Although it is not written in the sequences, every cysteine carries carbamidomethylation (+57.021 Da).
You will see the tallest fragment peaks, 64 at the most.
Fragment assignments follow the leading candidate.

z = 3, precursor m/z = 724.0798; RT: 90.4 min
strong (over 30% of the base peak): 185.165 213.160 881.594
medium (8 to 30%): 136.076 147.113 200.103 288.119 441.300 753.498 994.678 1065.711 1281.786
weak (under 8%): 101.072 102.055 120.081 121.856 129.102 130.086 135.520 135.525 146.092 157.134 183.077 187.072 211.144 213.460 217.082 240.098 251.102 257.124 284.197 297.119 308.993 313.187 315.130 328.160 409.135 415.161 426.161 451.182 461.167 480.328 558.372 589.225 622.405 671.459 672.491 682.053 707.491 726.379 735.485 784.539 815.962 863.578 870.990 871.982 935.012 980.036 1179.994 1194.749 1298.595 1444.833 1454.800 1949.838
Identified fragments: {"y1 +K": 147.11, "y5": 558.37, "y6 +L": 671.46, "y7 +I": 784.54, "y8 +P": 881.59, "y8(2+)": 441.30, "y9 +I": 994.68, "y10 +A": 1065.71, "y11 +E": 1194.75, "y12 +S": 1281.79, "y15(2+) +GEY": 815.96, "b2 +VL": 213.16, "b3 +A": 284.20, "b7": 726.38, "y1-18": 129.10, "y1-17": 130.09, "y16-18(2+)": 870.99, "y17-18(2+)": 935.01, "a2": 185.17, "int. GE": 187.07, "int. AQ": 200.10, "int. IP": 211.14, "int. SE": 217.08, "int. YS": 251.10, "int. QQ": 257.12, "int. SEA": 288.12, "int. QGE-18": 297.12, "int. LAQ": 313.19, "int. QGE": 315.13, "int. AQQ": 328.16, "int. YSEA": 451.18, "int. PILR": 480.33, "int. PILRAA": 622.41, "Q immonium": 101.07, "E immonium": 102.06, "Y immonium": 136.08}
Call: VLAQQGEYSEAIPILRAALK
Confidence in the match: 99%
Elemental formula: C98H164N26O29; Matched intensity: 80%; Bond coverage: 13 of 19; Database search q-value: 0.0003; From protein: Peptidyl-prolyl cis-trans isomerase FKBP8 (Fkbp8, O35465); Species: Mus musculus; Residues the ladder does not order: V1-L2, G6-E7, R16-L19

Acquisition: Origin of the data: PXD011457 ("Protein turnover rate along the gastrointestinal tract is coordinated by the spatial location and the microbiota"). In terms of species, the sample is from Mus musculus. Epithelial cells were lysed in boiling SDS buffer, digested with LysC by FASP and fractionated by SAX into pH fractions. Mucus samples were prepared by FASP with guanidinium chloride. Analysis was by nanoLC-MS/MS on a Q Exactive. Sample conditions: fraction: SAX fraction pH 3. Acquired with HCD fragmentation.